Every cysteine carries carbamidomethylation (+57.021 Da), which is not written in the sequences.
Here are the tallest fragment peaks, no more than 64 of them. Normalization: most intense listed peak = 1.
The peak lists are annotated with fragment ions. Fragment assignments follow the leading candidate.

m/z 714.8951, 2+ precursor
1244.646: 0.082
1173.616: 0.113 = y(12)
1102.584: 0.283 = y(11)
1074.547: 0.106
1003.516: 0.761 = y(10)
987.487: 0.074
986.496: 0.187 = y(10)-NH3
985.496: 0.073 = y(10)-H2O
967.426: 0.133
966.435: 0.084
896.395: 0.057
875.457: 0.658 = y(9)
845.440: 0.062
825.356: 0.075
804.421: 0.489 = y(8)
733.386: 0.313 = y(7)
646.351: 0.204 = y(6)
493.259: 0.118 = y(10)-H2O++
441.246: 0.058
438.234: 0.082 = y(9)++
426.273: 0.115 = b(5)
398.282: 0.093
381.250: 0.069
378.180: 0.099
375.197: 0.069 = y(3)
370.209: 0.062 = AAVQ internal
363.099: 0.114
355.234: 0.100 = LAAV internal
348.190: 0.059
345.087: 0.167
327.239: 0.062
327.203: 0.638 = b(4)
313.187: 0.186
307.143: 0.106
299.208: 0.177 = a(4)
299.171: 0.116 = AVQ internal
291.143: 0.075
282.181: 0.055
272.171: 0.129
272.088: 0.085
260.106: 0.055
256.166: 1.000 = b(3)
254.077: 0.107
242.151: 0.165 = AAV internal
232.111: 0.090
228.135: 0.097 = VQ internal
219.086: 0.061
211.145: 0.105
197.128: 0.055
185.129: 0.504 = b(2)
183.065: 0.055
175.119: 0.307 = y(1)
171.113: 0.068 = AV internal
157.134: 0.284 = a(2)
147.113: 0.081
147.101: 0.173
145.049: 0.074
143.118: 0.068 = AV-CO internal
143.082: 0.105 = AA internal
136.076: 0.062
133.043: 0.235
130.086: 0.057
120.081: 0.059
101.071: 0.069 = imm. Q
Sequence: ALAAVQAASGTLAER
Confidence: confident
PTMs: none; Chemical formula: C60H105N19O21; Precursor error: +1.7 ppm; Intensity explained: 69%; Backbone bonds with an ion: 10 of 14; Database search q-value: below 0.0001; Protein match: Uncharacterized protein (CHLRE_13g567363v5, A0A2K3CZD8); Location: 266-280; Species: Chlamydomonas reinhardtii; Observed mass: 1427.776 Da; Residues the ladder does not order: A1-L2, G10-L12, A13-E14

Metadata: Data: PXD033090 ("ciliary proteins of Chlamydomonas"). Sample origin: Chlamydomonas reinhardtii. Conditions of this sample: strain: 21gr (CC-1690, mt+); genotype: wild type; material: cilia. Peptides were produced with trypsin as the protease. Spectra from Q Exactive HF, fragmentation method HCD.